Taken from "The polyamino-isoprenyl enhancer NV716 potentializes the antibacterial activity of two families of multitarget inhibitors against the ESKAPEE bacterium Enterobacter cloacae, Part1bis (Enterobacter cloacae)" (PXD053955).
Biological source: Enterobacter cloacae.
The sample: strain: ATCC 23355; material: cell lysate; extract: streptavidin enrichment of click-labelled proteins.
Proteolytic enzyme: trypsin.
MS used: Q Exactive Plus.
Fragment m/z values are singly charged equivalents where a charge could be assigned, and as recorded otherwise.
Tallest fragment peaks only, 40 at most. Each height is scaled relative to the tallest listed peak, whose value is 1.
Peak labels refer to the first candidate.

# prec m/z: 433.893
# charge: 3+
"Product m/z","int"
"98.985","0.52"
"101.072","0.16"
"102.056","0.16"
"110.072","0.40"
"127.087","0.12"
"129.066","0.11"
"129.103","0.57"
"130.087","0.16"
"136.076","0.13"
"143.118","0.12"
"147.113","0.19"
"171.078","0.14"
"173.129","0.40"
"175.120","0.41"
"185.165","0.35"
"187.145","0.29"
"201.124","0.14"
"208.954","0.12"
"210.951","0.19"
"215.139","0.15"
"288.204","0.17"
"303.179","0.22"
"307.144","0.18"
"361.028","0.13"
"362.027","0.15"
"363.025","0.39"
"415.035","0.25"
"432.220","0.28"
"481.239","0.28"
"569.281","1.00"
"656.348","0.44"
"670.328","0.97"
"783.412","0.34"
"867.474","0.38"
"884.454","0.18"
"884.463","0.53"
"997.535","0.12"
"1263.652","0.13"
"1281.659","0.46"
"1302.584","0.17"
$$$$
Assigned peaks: 175.120 y1, 303.179 y2, 432.220 y3, 569.281 y4, 670.328 y5, 783.412 y6, 884.454 y7, 997.535 y8, 101.072 a1, 481.239 internal-LTHE, 102.056 immonium E, 110.072 immonium H
Top candidate: QSSLTLTHEQR
Confidence in the match: 99%
Mods: none
Theoretical neutral mass: 1298.6579 Da
Matched intensity: 39%
Bond coverage: 8 of 10
Measured neutral mass: 1298.657 Da